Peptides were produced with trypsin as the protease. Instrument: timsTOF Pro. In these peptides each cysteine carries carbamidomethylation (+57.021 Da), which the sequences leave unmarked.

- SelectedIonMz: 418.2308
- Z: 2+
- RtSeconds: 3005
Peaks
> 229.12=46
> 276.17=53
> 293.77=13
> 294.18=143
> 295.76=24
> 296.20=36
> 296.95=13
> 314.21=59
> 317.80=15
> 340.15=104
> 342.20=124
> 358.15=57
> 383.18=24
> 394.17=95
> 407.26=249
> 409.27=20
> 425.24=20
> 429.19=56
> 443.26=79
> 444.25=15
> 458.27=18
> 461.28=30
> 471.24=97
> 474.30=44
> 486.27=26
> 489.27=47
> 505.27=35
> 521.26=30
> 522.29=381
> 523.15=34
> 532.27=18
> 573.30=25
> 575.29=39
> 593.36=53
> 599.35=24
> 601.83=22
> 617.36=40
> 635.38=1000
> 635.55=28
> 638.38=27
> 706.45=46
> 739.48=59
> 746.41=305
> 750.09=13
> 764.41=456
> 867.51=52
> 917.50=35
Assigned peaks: 276.17 y2-H2O+; 294.18 y2+; 407.26 y3+; 429.19 b4+; 471.24 int ELDL; 489.27 int LDLF; 522.29 y4+; 617.36 y5-H2O+; 635.38 y5+; 746.41 y6-H2O+; 764.41 y6+
Candidate: AELDLFK 99%
Mods: none; Elemental formula: C39H62N8O12; Monoisotopic mass: 834.4487 Da; Mass error: -2.0 ppm; Share of listed intensity explained: 67%; Bond coverage: 5 of 6; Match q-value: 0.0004; Observed mass: 834.447 Da; Order not shown by the fragments: F6-K7